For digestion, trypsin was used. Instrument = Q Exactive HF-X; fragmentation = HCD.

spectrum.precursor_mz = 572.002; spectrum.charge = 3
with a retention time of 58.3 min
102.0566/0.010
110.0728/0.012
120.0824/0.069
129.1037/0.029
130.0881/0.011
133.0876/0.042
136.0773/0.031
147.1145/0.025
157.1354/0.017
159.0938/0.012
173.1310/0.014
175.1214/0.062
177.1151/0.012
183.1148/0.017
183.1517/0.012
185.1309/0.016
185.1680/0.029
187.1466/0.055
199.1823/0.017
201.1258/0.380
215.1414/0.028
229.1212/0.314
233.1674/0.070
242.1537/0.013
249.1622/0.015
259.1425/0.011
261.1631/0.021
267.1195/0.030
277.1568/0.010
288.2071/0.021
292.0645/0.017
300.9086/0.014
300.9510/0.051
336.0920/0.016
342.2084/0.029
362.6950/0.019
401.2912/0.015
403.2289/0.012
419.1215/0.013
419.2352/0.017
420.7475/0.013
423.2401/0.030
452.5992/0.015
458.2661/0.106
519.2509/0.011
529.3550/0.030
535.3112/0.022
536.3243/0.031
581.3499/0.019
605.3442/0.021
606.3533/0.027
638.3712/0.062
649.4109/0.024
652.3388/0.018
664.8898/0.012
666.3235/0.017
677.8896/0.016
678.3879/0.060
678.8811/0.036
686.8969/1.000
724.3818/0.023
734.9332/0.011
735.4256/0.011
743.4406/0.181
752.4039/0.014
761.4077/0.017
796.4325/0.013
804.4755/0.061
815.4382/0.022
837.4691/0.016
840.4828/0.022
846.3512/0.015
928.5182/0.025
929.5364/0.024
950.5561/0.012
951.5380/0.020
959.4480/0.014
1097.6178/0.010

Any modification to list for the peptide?
Modifications to report: none.

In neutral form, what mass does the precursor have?
1712.984 Da; that is (m/z − 1.00728) times 3.

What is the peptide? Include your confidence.
1. DLLPNNRLELIFTR - near certain

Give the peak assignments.
mz,ion
102.0566,Imm-E
120.0824,Imm-F
175.1214,y(1)
201.1258,a(2)
229.1212,b(2)
233.1674,internal-IF-CO
259.1425,y(2)-NH3
261.1631,internal-IF
342.2084,b(3)
403.2289,b(7)-H2O^2
423.2401,y(3)
458.2661,y(11)^3
536.3243,y(4)
581.3499,y(9)^2
638.3712,y(10)^2
649.4109,y(5)
677.8896,y(11)-H2O^2
678.3879,y(11)-NH3^2
686.8969,y(11)^2
724.3818,internal-PNNRLE
734.9332,y(12)-NH3^2
743.4406,y(12)^2